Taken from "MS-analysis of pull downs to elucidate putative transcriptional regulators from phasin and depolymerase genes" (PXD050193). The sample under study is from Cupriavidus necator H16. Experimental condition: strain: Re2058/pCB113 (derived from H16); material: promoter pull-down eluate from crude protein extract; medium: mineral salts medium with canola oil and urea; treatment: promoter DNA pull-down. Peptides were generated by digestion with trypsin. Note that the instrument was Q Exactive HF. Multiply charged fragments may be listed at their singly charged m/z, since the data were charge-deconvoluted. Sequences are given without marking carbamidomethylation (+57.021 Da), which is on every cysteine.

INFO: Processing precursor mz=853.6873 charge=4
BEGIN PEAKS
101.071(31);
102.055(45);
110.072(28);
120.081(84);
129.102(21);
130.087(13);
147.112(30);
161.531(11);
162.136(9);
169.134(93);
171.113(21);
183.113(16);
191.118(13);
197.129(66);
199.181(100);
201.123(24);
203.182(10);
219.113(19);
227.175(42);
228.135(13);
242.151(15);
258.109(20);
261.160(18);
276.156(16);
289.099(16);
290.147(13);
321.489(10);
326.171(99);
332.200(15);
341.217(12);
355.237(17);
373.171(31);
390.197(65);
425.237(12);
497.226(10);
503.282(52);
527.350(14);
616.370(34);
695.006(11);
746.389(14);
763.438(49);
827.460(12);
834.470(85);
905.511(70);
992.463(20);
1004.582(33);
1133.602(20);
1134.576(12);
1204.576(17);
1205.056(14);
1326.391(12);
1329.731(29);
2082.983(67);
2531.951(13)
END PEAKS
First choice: IIQEEAM[+15.9949]KENTAAIHCQVPVEVAAFLLNEK 90%
Calculated mass: 3410.7214 Da | Bonds covered: 14 of 29 | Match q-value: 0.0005 | Protein match: Ribonuclease E (cafA2, Q0K8K8) | Neutral mass: 3410.720 Da | Order not shown by the fragments: E4-Q17, P19-V20
Marked peaks: 147.112 y1, 276.156 y2, 390.197 y3, 503.282 y4, 616.370 y5, 763.438 y6, 834.470 y7, 905.511 y8, 1004.582 y9, 1133.602 y10, 1329.731 y12, 227.175 b2, 355.237 b3, 992.463 b17^2, 2082.983 b18, 695.006 b18^3, 1204.576 b21^2, 129.102 y1-H2O, 130.087 y1-NH3, 373.171 y3-NH3, 199.181 a2, 169.134 internal VP-CO, 171.113 internal VA, 191.118 internal AF-CO, 197.129 internal VP, 219.113 internal AF, 228.135 internal QV, 242.151 internal IQ, 258.109 internal QE, 261.160 internal FL, 290.147 internal AAF, 326.171 internal PVE, 341.217 internal LLN, 425.237 internal VPVE, 101.071 immonium Q, 102.055 immonium E, 110.072 immonium H, 120.081 immonium F